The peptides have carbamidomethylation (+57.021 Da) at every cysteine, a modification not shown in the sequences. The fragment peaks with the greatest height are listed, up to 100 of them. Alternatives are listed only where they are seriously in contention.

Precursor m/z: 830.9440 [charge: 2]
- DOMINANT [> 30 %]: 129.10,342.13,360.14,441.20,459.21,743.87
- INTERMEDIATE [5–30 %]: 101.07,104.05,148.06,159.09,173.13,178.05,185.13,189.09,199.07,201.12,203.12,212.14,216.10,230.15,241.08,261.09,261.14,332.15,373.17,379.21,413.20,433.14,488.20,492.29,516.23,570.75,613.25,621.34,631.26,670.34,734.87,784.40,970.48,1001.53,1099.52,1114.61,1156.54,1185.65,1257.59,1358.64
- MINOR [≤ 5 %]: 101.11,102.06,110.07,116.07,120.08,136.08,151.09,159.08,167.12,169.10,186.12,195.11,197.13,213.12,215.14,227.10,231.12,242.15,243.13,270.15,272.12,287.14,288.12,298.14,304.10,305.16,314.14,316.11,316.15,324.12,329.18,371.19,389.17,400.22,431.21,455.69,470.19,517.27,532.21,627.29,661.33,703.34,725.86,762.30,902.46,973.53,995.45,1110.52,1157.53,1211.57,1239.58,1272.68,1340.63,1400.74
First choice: TVDLERSTVLASQLE
Estimated probability: 90%
Lower-ranked matches: n/a
Mods: none
Molecular formula: C70H121N19O27
Error: +3.3 ppm
Intensity explained: 15%
Cleavages seen: 9 of 14
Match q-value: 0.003
Observed mass: 1659.873 Da
Ions assigned: imm(Q) at 101.07 | imm(E) at 102.06 | y1 at 148.06 | a2 at 173.13 | b2 at 201.12 | y2-H2O at 243.13 | y2 at 261.14 | b3-H2O at 298.14 | b3 at 316.15 | y3-H2O at 371.19 | y4-NH3 at 459.21 | b8 at 902.46 | a9 at 973.53 | b9 at 1001.53 | b10 at 1114.61 | b11 at 1185.65 | b12 at 1272.68 | b13 at 1400.74

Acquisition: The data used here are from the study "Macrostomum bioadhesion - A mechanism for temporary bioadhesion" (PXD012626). The sample was taken from Macrostomum lignano. Experimental condition: strain: DV1; material: tail tissue; extract: deglycosylated. Proteins were subjected to digestion with Lys-N. Spectra from Q Exactive, fragmentation method HCD.